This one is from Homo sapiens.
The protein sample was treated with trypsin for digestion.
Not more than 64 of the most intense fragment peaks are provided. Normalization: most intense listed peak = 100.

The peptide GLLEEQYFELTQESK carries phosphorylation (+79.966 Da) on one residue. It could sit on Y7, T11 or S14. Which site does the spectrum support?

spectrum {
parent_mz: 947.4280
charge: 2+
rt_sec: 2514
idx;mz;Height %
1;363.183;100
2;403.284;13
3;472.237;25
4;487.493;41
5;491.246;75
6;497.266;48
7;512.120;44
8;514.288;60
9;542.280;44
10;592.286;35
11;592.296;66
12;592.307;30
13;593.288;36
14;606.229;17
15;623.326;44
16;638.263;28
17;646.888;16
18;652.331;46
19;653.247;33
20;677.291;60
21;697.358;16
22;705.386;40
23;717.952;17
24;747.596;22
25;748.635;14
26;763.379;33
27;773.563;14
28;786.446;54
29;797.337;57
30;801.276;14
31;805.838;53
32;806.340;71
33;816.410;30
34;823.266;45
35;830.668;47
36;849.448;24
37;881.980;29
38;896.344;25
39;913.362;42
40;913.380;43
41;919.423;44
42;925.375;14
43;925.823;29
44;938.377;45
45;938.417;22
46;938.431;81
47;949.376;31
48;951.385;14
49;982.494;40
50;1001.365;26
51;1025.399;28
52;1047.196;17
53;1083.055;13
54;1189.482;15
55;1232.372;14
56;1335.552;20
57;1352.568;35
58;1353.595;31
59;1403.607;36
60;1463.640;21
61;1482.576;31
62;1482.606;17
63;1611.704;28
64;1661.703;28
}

Checked against y5 at 592.296, y6 at 705.386 and b7 at 913.362: Y7 fits, no fit for T11. The observation of y3 at 363.183, y4 at 491.246 and y5 at 592.296 is consistent with Y7 and inconsistent with S14. It sits on Y7: GLLEEQY[+79.9663]FELTQESK.

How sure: 99%
Peak assignments: y3 363.183 | internal-ELTQ 472.237 | y4 491.246 | a5 514.288 | b5 542.280 | y5 592.296 | b6-H2O 652.331 | y6 705.386 | y12-NH3^2 797.337 | y12^2 805.838 | y12^2 M+1 806.340 | y7-H2O 816.410 | b7-NH3 896.344 | b7 913.362 | p-H2O^2 938.431 | b9 1189.482 | y10-NH3 1335.552 | y10 1352.568 | b11 1403.607